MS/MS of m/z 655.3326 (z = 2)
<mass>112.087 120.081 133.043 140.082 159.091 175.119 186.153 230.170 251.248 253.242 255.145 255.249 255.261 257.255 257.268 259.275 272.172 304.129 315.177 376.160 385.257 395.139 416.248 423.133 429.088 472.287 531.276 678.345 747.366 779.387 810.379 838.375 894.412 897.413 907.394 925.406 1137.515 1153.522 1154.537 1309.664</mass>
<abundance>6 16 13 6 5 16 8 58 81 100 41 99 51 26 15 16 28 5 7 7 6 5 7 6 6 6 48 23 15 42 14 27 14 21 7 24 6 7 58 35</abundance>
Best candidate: (tmt)-WDFC(cam)SIPR
Confidence: confident
Mods: a TMT 6/10/11-plex tag on the N-terminus and carbamidomethylation on C4
Mass error: +1.4 ppm
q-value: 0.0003
From protein: Plasminogen (A0A3Q2D697)
Organism: Cyprinodon variegatus
Observed mass: 1308.651 Da
Residues the ladder does not order: none
Peak annotations: [(230.170, "tag ion"), (531.276, "b2"), (779.387, "y6"), (255.145, "y2-NH3"), (272.172, "y2"), (838.375, "b4"), (925.406, "b5"), (678.345, "b3"), (897.413, "a5"), (120.081, "immonium F"), (175.119, "y1"), (810.379, "a4"), (894.412, "y7"), (133.043, "immonium C(cam)"), (907.394, "b5-H2O"), (416.248, "b1"), (385.257, "y3"), (112.087, "immonium R-NH3"), (423.133, "DFC(cam) internal"), (472.287, "y4"), (159.091, "immonium W"), (395.139, "FC(cam)S internal")]

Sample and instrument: Sample origin: Cyprinodon variegatus. Sample conditions: run type: fraction series; material: liver; sex: male; TMT mix: 5 ethinyl estradiol 100 ng/L pools and 5 solvent control (DMSO) pools; time: 7 days exposure. Protein cleavage by trypsin. What were the spectra measured on? LTQ Orbitrap Elite.